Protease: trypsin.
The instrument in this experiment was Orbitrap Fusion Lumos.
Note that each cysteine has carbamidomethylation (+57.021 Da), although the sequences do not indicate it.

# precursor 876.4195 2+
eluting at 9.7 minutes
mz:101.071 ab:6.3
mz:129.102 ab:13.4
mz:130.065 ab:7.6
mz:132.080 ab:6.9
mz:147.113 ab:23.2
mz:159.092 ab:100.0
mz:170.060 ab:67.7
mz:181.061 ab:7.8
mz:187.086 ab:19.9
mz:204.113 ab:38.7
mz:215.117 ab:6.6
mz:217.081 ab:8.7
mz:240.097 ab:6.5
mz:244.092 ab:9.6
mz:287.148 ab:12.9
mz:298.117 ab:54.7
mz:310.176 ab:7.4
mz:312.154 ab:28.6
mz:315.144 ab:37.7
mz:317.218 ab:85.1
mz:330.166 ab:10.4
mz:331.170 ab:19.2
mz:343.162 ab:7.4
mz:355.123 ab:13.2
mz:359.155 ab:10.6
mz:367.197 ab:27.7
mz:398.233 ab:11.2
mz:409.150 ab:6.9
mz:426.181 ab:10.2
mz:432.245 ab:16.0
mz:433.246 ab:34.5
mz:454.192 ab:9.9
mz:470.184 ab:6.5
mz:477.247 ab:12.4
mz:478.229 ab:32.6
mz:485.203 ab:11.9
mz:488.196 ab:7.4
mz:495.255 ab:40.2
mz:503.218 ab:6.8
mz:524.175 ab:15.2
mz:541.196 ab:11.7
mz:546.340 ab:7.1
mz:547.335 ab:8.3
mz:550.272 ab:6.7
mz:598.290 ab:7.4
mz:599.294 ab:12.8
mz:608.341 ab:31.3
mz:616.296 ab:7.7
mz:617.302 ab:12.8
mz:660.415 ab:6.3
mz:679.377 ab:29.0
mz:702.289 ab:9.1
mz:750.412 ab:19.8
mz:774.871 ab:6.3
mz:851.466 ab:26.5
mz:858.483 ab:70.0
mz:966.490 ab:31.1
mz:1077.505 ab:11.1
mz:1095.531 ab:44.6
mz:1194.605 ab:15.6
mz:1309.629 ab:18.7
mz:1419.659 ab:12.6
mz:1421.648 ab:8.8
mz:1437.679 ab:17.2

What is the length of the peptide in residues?
Peptide length = 15 residues.

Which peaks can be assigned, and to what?
147.113 y(1)+ +K
310.176 y(2)+ +Y
367.197 y(3)+ +G
495.255 y(4)+ +Q
608.341 y(5)+ +I
679.377 y(6)+ +A
750.412 y(7)+ +A
851.466 y(8)+ +T
966.490 y(9)+ +D
1095.531 y(10)+ +E
1194.605 y(11)+ +V
1309.629 y(12)+ +D
1437.679 y(13)+ +Q
315.144 b(2)+ +WQ
129.102 y(1)-H2O+
477.247 y(4)-H2O+
478.229 y(4)-NH3+
1419.659 y(13)-H2O+
774.871 y(14)-NH3++
298.117 b(2)-NH3+
426.181 b(3)-NH3+
287.148 a(2)+
217.081 internal DT
244.092 internal QD
343.162 internal QDV
359.155 internal DTAA
101.071 imm Q
159.092 imm W

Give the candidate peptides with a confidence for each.
WQQDVEDTAAIQGYK (prob. 99%)

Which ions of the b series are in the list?
b2.

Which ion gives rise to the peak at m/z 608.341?
m/z: 608.341 | Ion: y(5)+ | Description: the last 5 residues (IQGYK), charge 1+

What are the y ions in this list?
y1, y2, y3, y4, y5, y6, y7, y8, y9, y10, y11, y12 and y13.

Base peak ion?
m/z 159.092, ion imm W, the immonium ion of tryptophan.